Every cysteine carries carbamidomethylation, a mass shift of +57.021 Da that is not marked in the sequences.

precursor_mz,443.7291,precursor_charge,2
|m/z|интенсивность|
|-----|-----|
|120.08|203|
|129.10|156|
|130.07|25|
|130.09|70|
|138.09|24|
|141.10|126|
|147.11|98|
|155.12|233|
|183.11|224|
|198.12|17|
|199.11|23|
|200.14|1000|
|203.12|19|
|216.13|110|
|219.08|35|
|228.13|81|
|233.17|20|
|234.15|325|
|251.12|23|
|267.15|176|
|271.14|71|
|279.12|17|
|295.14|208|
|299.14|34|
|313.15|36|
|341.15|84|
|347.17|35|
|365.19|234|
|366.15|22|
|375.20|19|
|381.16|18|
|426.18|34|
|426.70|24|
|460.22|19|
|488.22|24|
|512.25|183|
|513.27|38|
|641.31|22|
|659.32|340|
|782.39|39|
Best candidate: NIFFMSK [very strong]
Precursor mass error: +2.0 ppm; Intensity explained: 76%; Bonds covered: 5 of 6; Neutral mass: 885.444 Da; Order taken from the database: N1-I2
Explained peaks:
a2 200.14
y5 659.32
y2 234.15
y3 365.19
int. FF 295.14
imm(F) 120.08
y4 512.25
int. FF-CO 267.15
y1-H2O 129.10
y2-H2O 216.13
y1 147.11
b2 228.13
y1-NH3 130.09
y3-H2O 347.17
int. MS 219.08
int. FFM 426.18
int. FM-CO 251.12
int. FMS 366.15
y5-H2O 641.31
b3 375.20
int. FM 279.12

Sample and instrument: The sample analysed here came from Homo sapiens. Method used for fragmentation: HCD.